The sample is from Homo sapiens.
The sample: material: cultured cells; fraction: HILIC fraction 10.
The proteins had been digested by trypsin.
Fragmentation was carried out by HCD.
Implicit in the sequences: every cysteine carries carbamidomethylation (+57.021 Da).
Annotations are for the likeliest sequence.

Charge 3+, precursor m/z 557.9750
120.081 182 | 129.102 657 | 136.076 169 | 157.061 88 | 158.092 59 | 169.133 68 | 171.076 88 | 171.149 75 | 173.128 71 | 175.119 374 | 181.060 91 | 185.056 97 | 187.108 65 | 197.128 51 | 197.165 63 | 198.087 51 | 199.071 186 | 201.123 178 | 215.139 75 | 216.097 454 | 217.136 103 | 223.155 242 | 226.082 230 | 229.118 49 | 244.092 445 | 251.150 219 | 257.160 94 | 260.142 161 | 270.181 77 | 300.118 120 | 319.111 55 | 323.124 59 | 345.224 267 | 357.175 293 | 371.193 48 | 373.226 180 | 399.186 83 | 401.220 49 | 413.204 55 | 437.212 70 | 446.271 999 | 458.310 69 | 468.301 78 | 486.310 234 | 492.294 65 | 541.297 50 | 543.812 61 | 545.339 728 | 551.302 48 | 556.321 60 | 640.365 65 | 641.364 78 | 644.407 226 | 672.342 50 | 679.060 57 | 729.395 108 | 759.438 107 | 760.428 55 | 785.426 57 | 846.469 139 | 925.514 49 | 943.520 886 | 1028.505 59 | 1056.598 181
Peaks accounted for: 158.092 y1-NH3, 173.128 VT-CO internal, 175.119 y1, 201.123 VT internal, 216.097 a2, 226.082 b2-H2O, 244.092 b2, 257.160 y2-NH3, 260.142 MK internal, 300.118 PSD internal, 345.224 y3, 357.175 b3, 373.226 LMK internal, 399.186 PSDV internal, 413.204 LPSD internal, 446.271 y4, 486.310 LMKL internal, 545.339 y5, 644.407 y6, 729.395 b6, 759.438 y7, 846.469 y8, 925.514 y9-H2O, 943.520 y9, 1028.505 b9, 1056.598 y10
Top candidate: NELMKLPSDVVTAVR (99%)
Modified residues: none; Calculated mass: 1670.9025 Da; Precursor error: +0.4 ppm; Bonds covered: 11 of 14; From protein: Ornithine aminotransferase, mitochondrial (OAT, P04181); Organism: Homo sapiens; Order not shown by the fragments: N1-E2, M4-K5, A13-V14